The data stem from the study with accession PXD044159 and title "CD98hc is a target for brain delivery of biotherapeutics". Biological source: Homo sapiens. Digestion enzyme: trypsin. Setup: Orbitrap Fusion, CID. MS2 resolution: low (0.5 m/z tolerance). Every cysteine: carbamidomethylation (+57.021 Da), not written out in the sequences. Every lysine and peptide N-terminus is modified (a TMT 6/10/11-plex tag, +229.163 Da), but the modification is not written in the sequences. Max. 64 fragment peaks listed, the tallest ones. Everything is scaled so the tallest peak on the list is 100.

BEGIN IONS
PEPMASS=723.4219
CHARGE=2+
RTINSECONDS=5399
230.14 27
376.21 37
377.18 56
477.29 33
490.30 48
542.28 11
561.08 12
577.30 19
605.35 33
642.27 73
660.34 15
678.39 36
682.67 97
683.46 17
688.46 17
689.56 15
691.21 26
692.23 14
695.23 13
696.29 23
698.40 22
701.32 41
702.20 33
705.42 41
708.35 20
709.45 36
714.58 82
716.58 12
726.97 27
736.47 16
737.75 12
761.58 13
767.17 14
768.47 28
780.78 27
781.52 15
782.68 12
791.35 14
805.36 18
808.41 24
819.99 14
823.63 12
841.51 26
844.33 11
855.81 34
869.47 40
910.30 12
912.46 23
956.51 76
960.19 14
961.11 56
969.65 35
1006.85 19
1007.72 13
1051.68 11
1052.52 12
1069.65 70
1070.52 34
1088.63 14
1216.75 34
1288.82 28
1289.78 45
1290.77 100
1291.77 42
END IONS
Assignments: 376.21 is y1 +K; 477.29 is y2 +T; 605.35 is y3 +Q; 768.47 is y4 +Y; 869.47 is y5 +T; 956.51 is y6 +S; 1069.65 is y7 +L; 377.18 is b1 +F; 490.30 is b2 +L; 577.30 is b3 +S; 678.39 is b4 +T; 841.51 is b5 +Y; 969.65 is b6 +Q; 660.34 is b4-H2O; 1052.52 is b7-H2O or y7-NH3; 714.58 is parent-H2O^2
Possible peptides:
#1 FLSTYQTK - secure, 99%
Modifications: only the fixed ones; Molecular formula: C62[13C]8H110N12[15N]2O18; Calculated monoisotopic mass: 1444.8332 Da; Mass error: -2.7 ppm; Share of listed intensity explained: 34%; Bonds covered: 7 of 7; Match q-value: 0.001; Protein match: Fibrinogen gamma chain (FGG, P02679); Position in protein: 54-61; Organism: Homo sapiens; Observed mass: 1444.829 Da; Termini: one end was not made by the enzyme